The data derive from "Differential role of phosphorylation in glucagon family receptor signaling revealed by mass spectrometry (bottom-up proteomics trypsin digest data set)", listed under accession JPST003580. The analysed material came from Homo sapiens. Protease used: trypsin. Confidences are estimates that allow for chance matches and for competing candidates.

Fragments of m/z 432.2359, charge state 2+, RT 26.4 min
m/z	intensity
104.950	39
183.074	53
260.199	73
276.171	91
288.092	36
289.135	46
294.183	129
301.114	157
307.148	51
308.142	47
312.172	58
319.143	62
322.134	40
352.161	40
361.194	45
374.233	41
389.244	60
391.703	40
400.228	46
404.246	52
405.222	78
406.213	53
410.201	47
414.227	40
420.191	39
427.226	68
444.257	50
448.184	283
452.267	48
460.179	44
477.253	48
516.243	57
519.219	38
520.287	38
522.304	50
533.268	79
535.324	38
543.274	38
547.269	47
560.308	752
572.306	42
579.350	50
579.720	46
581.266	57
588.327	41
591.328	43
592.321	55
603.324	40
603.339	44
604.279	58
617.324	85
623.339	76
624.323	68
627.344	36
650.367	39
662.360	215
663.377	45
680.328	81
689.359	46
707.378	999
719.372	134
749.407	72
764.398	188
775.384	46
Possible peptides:
* (cam)-VFGNEIK (0.25)
Observed mass: 862.457 Da
Fragment ions: 260.199 (y2 +IK); 389.244 (y3 +E); 560.308 (y5 +GN); 707.378 (y6 +F); 361.194 (b3 +(cam)-VFG); 604.279 (b5 +NE); 276.171 (a2); 319.143 (internal FGN); 448.184 (internal FGNE)